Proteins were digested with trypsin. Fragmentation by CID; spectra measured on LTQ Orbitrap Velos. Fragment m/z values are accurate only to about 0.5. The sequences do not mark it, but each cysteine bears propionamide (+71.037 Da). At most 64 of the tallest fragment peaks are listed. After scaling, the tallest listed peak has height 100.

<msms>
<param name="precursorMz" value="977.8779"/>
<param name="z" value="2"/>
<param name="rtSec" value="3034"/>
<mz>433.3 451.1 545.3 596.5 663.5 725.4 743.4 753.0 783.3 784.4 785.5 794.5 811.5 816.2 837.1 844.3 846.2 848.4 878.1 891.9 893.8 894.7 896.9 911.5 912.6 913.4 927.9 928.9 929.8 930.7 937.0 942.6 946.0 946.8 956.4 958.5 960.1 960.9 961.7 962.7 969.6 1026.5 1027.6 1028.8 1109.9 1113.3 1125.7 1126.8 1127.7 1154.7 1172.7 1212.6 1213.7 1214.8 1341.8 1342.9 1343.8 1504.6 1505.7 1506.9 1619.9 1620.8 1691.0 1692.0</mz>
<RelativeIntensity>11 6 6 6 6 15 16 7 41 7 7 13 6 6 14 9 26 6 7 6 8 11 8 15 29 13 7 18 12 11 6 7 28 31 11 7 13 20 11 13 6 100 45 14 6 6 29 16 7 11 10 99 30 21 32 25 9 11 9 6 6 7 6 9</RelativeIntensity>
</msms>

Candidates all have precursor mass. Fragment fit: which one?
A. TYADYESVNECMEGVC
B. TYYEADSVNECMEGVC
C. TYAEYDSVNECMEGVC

Result: A, TYADYESVNECMEGVC. Matched b and y ions by option: 13 for A, 9 for B and 10 for C.

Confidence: near certain, 99%
Assignments:
433.3,b4-H2O+
451.1,b4+
596.5,b5-H2O+
725.4,b6-H2O+
743.4,b6+
783.3,y6+
784.4,y6+ isotope
911.5,b8-H2O+
912.6,y7+
913.4,y7+ isotope
1026.5,y8+
1027.6,y8+ isotope
1125.7,y9+
1126.8,y9+ isotope
1154.7,b10-H2O+
1172.7,b10+
1212.6,y10+
1213.7,y10+ isotope
1341.8,y11+
1342.9,y11+ isotope
1504.6,y12+
1505.7,y12+ isotope
1619.9,y13+
1620.8,y13+ isotope